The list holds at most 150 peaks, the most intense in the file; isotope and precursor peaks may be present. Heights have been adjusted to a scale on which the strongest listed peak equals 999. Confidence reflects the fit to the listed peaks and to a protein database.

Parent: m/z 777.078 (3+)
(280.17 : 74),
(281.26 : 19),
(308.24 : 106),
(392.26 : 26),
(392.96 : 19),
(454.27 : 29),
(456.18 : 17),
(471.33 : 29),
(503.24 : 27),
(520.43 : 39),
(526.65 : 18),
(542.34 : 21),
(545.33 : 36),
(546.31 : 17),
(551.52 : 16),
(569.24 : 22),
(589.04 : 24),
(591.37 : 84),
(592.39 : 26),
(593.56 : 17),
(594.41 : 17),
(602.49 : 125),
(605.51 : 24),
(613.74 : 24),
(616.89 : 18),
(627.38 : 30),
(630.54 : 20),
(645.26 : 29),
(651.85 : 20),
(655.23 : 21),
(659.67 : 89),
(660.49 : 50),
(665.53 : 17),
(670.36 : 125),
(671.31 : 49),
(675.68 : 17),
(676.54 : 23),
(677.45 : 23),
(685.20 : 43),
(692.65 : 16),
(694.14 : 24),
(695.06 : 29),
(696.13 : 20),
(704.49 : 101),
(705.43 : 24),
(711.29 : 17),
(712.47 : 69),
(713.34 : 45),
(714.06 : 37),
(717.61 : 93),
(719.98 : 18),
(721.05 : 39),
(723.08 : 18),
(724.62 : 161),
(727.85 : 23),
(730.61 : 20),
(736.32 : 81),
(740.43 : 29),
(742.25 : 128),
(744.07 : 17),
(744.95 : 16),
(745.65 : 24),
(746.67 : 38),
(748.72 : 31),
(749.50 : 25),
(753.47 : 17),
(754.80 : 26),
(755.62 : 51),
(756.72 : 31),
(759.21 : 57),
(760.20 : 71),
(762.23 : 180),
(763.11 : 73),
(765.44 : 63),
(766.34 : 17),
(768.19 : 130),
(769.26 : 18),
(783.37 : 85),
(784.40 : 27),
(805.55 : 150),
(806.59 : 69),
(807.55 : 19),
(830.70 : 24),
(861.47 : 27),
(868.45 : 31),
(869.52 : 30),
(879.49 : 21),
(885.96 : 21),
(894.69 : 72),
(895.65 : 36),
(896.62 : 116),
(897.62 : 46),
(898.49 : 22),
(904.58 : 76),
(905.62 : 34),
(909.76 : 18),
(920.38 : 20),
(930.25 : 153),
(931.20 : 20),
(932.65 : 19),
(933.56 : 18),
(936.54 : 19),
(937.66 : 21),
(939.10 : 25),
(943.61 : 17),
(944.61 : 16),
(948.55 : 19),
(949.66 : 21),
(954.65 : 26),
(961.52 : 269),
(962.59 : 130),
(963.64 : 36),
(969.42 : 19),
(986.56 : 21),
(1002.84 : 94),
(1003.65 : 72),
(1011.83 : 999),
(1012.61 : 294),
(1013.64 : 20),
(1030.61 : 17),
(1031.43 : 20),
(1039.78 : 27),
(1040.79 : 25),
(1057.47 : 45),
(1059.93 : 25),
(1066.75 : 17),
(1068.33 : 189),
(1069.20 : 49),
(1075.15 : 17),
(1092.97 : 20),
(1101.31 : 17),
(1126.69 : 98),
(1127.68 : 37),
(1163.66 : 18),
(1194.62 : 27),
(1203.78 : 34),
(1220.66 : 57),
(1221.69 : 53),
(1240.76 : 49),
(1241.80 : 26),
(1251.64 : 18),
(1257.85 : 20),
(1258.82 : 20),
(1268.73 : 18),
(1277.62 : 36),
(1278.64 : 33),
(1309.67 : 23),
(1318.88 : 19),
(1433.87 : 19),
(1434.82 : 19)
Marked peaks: 308.24 is b2 | 471.33 is b3 | 520.43 is y5 | 542.34 is b4 | 591.37 is y6 | 592.39 is y6 iso1 | 602.49 is y12^2 | 659.67 is y13^2 | 670.36 is b5 | 671.31 is b5 iso1 | 704.49 is y7 | 705.43 is y7 iso1 | 717.61 is y14^2 | 783.37 is b6 | 784.40 is b6 iso1 | 805.55 is y8 | 806.59 is y8 iso1 | 879.49 is b7-NH3 | 896.62 is b7 or b16-H2O^2 | 904.58 is y9 | 930.25 is y18^2 | 961.52 is y10 | 962.59 is y10 iso1 | 1011.83 is y19^2 | 1068.33 is y20^2 | 1126.69 is b9 | 1127.68 is b9 iso1 | 1203.78 is y12 | 1240.76 is b10 | 1241.80 is b10 iso1
Possible peptides:
1. (+57.02)-HIYAQIIDDNKGVTLAQASSK - 70%
2. H(+57.02)IYAQIIDDNKGVTLAQASSK - 15%
The peaks do not settle the modification site.
Protein's organism: Staphylococcus aureus; Precursor neutral mass: 2328.212 Da

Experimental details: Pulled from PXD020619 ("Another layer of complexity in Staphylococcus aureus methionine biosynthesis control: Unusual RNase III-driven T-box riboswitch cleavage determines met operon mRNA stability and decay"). Species: Staphylococcus aureus subsp. aureus str. Newman. Sample details: strain: Newman; material: cells; medium: chemically defined medium without methionine; treatment: methionine addition after methionine deprivation; dose: 10 mM methionine; time: 60 min after methionine addition; method: Orbitrap Elite, label-free. Protease for the digest: trypsin. For these spectra the fragmentation method was CID. The fragment scans are low resolution (about ±0.5 m/z).